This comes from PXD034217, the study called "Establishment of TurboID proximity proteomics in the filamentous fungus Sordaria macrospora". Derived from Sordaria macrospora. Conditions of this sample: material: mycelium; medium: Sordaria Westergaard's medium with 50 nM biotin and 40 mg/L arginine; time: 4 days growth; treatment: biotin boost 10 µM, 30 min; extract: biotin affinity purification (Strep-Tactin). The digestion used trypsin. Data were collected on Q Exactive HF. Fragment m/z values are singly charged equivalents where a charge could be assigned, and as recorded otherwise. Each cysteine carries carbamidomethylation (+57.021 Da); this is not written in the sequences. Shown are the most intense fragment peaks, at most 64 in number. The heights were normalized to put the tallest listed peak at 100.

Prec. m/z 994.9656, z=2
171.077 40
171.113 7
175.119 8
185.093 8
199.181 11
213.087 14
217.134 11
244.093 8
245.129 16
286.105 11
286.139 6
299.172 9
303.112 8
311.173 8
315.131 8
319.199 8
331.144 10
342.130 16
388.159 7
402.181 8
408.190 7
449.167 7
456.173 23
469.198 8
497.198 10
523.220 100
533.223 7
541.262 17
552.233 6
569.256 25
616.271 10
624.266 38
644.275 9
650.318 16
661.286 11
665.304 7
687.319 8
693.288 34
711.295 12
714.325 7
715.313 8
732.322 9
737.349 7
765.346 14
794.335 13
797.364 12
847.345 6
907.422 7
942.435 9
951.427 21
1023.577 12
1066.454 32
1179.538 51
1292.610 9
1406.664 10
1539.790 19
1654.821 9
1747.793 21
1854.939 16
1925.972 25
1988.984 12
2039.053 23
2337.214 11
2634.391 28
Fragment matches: [(319.199, "y3+"), (650.318, "y6+"), (765.346, "y7+"), (951.427, "y8+"), (1066.454, "y9+"), (1179.538, "y10+"), (1406.664, "y12+"), (1747.793, "y15+")]
Candidate: AGIPDENILDWDMAETAK (prob. 99%)
PTMs: none
Theoretical neutral mass: 1987.9197 Da
Precursor mass error: -1.5 ppm
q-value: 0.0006
From protein: Saccharopine dehydrogenase [NAD(+), L-lysine-forming] (SMACR_02849, A0A8S8ZV45)
Neutral mass: 1987.917 Da
Order not shown by the fragments: A1-I3, P4-E6, N7-I8, M13-E15, T16-K18